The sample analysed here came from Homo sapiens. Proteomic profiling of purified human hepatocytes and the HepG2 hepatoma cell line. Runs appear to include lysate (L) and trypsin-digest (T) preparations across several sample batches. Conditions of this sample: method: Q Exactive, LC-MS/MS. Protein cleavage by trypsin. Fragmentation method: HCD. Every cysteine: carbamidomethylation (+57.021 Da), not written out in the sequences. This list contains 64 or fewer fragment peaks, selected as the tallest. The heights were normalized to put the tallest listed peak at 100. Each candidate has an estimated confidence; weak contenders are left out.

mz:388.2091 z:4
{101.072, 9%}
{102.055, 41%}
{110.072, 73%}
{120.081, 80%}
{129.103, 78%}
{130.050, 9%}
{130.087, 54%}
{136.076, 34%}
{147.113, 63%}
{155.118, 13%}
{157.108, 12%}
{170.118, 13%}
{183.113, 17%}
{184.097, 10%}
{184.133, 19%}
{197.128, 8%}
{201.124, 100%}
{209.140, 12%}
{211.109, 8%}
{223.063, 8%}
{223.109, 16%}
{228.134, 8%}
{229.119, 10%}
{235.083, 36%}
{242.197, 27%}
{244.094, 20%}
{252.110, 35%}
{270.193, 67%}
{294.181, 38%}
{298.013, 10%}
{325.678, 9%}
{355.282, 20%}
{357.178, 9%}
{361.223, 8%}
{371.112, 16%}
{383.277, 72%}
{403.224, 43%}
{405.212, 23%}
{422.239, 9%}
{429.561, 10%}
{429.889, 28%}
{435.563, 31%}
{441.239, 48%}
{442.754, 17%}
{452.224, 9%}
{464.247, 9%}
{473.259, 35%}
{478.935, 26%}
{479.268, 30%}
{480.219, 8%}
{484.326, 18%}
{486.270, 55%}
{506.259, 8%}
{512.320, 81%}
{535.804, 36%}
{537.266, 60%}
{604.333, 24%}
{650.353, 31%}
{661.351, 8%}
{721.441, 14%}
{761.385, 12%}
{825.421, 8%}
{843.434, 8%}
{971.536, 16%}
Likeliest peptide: NLN[Deamidated]HVSYGRLTFK
Posterior probability: 0.55
Next best: N[Deamidated]LNHVSYGRLTFK - 0.45
These differ only in where the modification sits.
Fragment annotation for the leading candidate:
mz,ion
147.113,y1
294.181,y2
721.441,y6
361.223,y6++
442.754,y7++
971.536,y8
486.270,y8++
535.804,y9++
604.333,y10++
403.224,y10+++
228.134,b2
480.219,b4
129.103,y1-H2O
130.087,y1-NH3
211.109,b2-NH3
452.224,a4
110.072,Imm-H
120.081,Imm-F
136.076,Imm-Y